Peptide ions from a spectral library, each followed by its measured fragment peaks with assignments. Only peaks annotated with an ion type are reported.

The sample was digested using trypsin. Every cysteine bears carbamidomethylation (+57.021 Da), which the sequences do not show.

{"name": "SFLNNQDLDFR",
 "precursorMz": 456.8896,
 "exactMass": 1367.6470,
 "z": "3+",
 "mz": [101.071, 120.081, 158.092, 175.119, 200.139, 201.123, 207.113, 228.135, 229.093, 229.118, 235.108, 305.162, 322.187, 342.180, 348.192, 420.190, 437.216, 550.296, 665.324, 776.353],
 "rel": [8, 63, 8, 22, 2, 7, 93, 15, 3, 3, 43, 7, 100, 2, 8, 3, 29, 16, 20, 3],
 "assignment": ["imm. Q", "imm. F", "y1-NH3", "y1", "int. LN-CO", "int. DL-CO", "a2", "int. LN", "int. NN", "int. DL", "b2", "y2-NH3", "y2", "int. LNN", "b3", "y3-NH3", "y3", "y4", "y5", "y6-NH3"]}
Conf.: 99%

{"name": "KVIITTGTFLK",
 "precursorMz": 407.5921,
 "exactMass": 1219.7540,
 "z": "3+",
 "mz": [86.096, 101.107, 120.081, 129.102, 130.086, 131.081, 141.066, 147.113, 159.075, 185.164, 211.144, 213.160, 242.185, 249.125, 260.197, 313.260, 323.243, 341.255, 426.340, 454.338, 508.311, 537.376, 547.328, 565.334, 648.377, 666.380],
 "rel": [100, 3, 45, 33, 16, 3, 2, 27, 2, 5, 3, 2, 2, 2, 16, 3, 6, 15, 3, 9, 2, 3, 2, 14, 2, 11],
 "assignment": ["imm. L/I", "a1", "imm. F", "y1-H2O", "y1-NH3", "int. TG-CO", "int. TG-H2O", "y1", "int. TG", "int. VI-CO", "b2-NH3", "int. VI", "y2-H2O", "int. TF", "y2", "a3", "b3-H2O", "b3", "a4", "b4", "y4", "b5-H2O", "y5-H2O", "y5", "y6-H2O", "y6"]}
Conf.: 99%